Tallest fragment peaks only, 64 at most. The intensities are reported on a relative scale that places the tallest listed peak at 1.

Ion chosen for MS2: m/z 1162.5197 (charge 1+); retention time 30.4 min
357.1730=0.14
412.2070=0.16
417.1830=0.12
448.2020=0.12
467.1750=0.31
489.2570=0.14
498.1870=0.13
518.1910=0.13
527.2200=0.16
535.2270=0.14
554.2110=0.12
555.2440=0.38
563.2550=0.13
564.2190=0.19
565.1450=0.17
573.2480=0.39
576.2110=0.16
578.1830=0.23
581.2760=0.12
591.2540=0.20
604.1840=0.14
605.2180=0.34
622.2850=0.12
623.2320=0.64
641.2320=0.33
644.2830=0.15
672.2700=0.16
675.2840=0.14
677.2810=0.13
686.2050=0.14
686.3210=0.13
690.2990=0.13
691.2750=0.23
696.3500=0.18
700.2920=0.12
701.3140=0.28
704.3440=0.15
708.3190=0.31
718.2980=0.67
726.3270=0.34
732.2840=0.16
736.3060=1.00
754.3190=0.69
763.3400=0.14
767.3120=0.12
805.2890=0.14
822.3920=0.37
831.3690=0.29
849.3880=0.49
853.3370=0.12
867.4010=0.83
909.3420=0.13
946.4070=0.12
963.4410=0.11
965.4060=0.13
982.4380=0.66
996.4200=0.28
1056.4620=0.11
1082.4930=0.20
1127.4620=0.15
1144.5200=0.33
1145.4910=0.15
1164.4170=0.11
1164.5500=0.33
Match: YTDSSSILNY
Posterior probability: 0.99
Molecular formula: C51H75N11O20
Monoisotopic mass: 1161.5190 Da
Error: -5.6 ppm
Share of listed intensity explained: 40%
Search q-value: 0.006
Taxon: Homo sapiens
Measured neutral mass: 1161.512 Da
Annotated peaks:
467.1750 → b4
554.2110 → b5
623.2320 → b6-18
641.2320 → b6
696.3500 → y6
726.3270 → a7
736.3060 → b7-18
754.3190 → b7
849.3880 → b8-18
867.4010 → b8
963.4410 → b9-18
982.4380 → y9-17
1144.5200 → parent-18
1145.4910 → parent-17

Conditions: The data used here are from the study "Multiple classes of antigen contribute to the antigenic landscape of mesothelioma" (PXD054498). Species of origin: Homo sapiens. Data were acquired on peptides that had not been treated with a protease. Source instrument: Bruker Daltonics timsTOF series.